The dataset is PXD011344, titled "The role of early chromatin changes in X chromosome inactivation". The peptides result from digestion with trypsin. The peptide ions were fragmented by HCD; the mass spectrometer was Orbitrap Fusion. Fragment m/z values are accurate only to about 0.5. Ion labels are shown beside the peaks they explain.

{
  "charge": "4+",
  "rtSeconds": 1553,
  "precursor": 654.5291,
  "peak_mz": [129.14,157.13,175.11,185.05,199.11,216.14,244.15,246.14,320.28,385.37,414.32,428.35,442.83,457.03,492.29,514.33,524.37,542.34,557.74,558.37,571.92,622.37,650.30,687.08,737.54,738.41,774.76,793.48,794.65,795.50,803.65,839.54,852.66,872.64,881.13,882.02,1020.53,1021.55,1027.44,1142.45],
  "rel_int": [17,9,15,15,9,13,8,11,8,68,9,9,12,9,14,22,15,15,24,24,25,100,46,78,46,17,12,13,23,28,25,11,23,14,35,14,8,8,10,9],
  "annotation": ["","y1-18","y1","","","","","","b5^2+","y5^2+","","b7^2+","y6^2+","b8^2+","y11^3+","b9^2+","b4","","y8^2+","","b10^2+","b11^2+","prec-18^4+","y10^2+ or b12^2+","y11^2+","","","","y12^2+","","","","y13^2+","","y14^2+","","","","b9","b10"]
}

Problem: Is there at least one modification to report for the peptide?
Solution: Yes. Present: cyclisation to pyroglutamate on the N-terminus.

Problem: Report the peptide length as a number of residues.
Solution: 21 residues in total.

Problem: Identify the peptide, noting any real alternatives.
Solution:
#1 [-17.0265]-QKFHDSEGDDTEETEDYRQFR (confidence 0.99)

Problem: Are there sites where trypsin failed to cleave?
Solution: 2 in total, after K2 and R18.

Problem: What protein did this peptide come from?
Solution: Bcl-2-associated transcription factor 1 (Bclaf1, Q8K019), residues 390 to 410.